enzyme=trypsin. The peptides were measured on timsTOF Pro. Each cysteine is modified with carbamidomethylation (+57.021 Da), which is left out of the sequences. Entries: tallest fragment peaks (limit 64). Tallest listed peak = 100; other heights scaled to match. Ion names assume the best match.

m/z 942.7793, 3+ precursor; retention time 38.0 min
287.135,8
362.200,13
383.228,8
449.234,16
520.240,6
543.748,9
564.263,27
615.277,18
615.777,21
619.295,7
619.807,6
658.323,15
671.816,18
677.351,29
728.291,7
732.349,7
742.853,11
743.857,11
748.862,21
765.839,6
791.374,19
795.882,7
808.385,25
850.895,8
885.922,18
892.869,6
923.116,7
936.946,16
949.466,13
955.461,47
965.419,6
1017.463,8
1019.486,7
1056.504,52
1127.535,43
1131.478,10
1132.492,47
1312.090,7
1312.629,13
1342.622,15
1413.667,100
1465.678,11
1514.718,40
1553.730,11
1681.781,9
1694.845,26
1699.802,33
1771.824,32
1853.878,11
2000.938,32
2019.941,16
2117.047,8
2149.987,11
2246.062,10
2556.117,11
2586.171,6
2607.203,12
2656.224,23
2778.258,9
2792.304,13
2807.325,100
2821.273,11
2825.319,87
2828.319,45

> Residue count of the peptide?
27 residues long.

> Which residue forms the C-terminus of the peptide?
Lysine, written K.

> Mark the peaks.
362.200,y4
449.234,y5
564.263,y6
677.351,y7
808.385,y8
955.461,y9
1056.504,y10
1127.535,y11
1312.629,y13
742.853,y15++
1694.845,y17
2656.224,y25
520.240,b5
791.374,b7
1017.463,b9
1132.492,b10
615.277,b11++
1342.622,b12
671.816,b12++
1413.667,b13
1514.718,b14
1699.802,b16
885.922,b17++
2149.987,b20
1312.090,b25++
619.295,y12-H2O++
658.323,b6-H2O
748.862,b14-H2O++
1553.730,b15-H2O
1681.781,b16-H2O
1853.878,b18-H2O
2000.938,b19-H2O
2246.062,b21-NH3
287.135,internal TGQ
383.228,internal PIAT
615.777,b11++ iso1

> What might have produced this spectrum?
AVAYDRDPEDPIATGQATFMLDSSAGK [secure]

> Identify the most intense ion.
The ion b13 accounts for m/z 1413.667: the first 13 residues (AVAYDRDPEDPIA), charge 1+.

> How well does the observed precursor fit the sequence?
We calculate m/z 942.7799, so the error is -0.6 ppm.

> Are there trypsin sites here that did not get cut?
missed=1; after R6.